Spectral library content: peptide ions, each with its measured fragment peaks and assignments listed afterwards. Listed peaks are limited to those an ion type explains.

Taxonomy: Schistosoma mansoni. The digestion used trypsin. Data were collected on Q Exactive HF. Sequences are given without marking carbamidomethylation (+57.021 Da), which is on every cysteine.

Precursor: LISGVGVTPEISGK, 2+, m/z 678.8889
129.102 79 y1-H2O
130.086 25 y1-NH3
147.113 21 y1
157.097 22 int. GV
173.128 25 int. IS-CO
183.113 18 int. IS-H2O
199.107 64 int. TP
199.180 839 a2
201.123 76 int. IS
204.134 32 y2
227.102 119 int. PE
227.175 250 b2
240.134 37 int. ISG-H2O
244.129 200 int. SGV
258.144 79 int. ISG
273.155 14 y3-H2O
291.166 218 y3
301.151 60 int. SGVG
314.207 38 b3
328.151 52 int. TPE
340.186 86 int. PEI
353.218 58 b4-H2O
357.212 125 int. ISGV
371.229 69 b4
386.240 25 y4-H2O
404.249 193 y4
427.216 22 int. VTPE
441.235 24 int. TPEI
442.303 30 a5
470.298 12 b5
484.239 15 int. PEISG
527.317 13 b6
612.337 44 y6-H2O
630.345 999 y6
713.381 46 y7-H2O
731.392 517 y7
830.461 135 y8
869.468 24 y9-H2O
887.481 860 y9
986.553 83 y10
1043.572 197 y11
1112.595 97 y12-H2O
1130.603 659 y12
Probability: 99%